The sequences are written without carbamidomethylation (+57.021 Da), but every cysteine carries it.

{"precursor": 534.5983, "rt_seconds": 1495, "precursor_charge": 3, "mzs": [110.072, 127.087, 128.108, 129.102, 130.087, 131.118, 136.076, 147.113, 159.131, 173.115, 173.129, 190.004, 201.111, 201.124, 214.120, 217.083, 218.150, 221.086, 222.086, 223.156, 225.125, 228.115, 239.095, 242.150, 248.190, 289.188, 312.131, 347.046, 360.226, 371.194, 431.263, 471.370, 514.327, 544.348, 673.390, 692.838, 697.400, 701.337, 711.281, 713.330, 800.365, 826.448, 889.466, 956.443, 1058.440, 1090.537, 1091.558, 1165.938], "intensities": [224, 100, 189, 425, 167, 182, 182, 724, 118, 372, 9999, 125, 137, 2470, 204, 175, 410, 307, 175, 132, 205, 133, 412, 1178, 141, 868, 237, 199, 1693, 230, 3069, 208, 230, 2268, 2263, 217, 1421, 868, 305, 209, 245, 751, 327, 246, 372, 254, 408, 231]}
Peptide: SLSSHSNSEELAAAAK
Estimated probability: 99%
Chemical formula: C65H108N20O27
Calculated monoisotopic mass: 1600.7693 Da
Protein: Disabled homolog 2-interacting protein (DAB2IP, Q5VWQ8)
Protein positions: 856-871
Assigned peaks: 147.113 y1, 218.150 y2, 289.188 y3, 360.226 y4, 431.263 y5, 544.348 y6, 673.390 y7, 889.466 y9, 1090.537 y11, 701.337 y14++, 201.124 b2, 713.330 b7, 1058.440 b10, 129.102 y1-H2O, 130.087 y1-NH3, 173.129 a2, 214.120 AAA internal, 217.083 SE internal, 312.131 SSH internal, 110.072 imm H

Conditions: Derived from Homo sapiens. The spectra were recorded with HCD fragmentation.